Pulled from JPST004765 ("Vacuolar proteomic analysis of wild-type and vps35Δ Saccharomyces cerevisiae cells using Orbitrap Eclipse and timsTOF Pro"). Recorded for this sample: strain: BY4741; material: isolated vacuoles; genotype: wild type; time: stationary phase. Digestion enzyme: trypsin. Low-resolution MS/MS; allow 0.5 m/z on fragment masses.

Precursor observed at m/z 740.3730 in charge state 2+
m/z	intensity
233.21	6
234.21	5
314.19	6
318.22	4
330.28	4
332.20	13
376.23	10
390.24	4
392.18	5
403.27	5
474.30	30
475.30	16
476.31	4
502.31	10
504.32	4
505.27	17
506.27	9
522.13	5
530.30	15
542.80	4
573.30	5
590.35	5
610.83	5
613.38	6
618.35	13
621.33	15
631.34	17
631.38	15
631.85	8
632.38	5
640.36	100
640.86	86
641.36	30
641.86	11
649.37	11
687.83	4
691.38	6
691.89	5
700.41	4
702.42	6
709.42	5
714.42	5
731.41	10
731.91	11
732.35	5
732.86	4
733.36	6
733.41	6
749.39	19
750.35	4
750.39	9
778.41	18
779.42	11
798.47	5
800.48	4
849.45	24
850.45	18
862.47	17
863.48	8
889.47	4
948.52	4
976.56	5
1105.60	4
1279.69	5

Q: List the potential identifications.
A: IFDELLQM(+15.99)PETK
Posterior probability: 95%

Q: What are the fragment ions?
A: 233.21 (a2), 376.23 (b3), 474.30 (y4), 505.27 (b4), 590.35 (a5), 618.35 (b5), 621.33 (y5), 714.42 (b6-17), 749.39 (y6), 750.35 (y6+i), 862.47 (y7), 863.48 (y7+i)

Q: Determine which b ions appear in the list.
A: b3, b4 and b5.